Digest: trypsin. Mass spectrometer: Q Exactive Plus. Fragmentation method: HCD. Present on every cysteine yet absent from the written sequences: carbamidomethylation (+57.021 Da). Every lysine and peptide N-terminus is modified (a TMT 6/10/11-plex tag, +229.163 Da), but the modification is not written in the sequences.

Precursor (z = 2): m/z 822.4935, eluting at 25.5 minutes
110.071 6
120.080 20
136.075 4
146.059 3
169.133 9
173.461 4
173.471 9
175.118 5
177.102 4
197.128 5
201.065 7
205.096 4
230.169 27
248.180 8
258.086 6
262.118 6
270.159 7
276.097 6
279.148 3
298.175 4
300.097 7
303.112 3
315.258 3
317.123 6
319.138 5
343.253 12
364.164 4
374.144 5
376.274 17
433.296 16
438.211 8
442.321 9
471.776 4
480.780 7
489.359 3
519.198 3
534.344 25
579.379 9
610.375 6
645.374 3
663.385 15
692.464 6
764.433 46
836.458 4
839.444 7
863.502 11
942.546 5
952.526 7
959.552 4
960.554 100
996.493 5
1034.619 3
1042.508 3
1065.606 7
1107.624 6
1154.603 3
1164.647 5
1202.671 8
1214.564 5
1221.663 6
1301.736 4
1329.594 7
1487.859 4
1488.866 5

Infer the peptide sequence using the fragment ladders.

At charge 2+, a precursor m/z of 822.4935 gives a neutral mass of 1642.972 Da.

Stepping through the y ions from the C-terminus, beginning from water plus a proton (19.018):
y1 376.274: +357.256 = K(+229.16)
y3 610.375: +234.101 = tentatively A + Y, or F + S, or H + P, order unknown
y5 839.444: +229.069 = tentatively D + N, order unknown
y6 952.526: +113.082 = L/I
y7 1065.606: +113.080 = L/I
y8 1202.671: +137.065 = H
y9 1301.736: +99.065 = V
Difference between MH+ and the last y ion: 342.24 = L/I with the terminal +229.16

The b-ion series, read from the N-terminus, with a start of 1.007 (one proton):
b1 343.253: +342.246 = L/I with the terminal +229.16
b2 442.321: +99.068 = V
b3 579.379: +137.058 = H
b4 692.464: +113.085 = L/I
b ion 1034.619: +342.155 = a gap of unknown composition
Taking water and the last b ion from MH+ leaves 591.35 = a gap of unknown composition

These singly charged ions give only part of the sequence: LVHLL<229.069><234.101>K. Leu and Ile weigh the same, so both are written L.

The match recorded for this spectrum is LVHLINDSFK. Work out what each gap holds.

ND weighs 229.070, for the gap of 229.069.
SF weighs 234.100, for the gap of 234.101.
The peptide's calculated mass is 1642.981 Da.

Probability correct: 99%
Labelled peaks:
* 110.071 = Imm-H
* 120.080 = Imm-F
* 230.169 = cleaved tag
* 315.258 = a1
* 343.253 = b1
* 376.274 = y1
* 442.321 = b2
* 579.379 = b3
* 610.375 = y3
* 692.464 = b4
* 839.444 = y5
* 952.526 = y6
* 1034.619 = b7
* 1065.606 = y7
* 1202.671 = y8
* 1301.736 = y9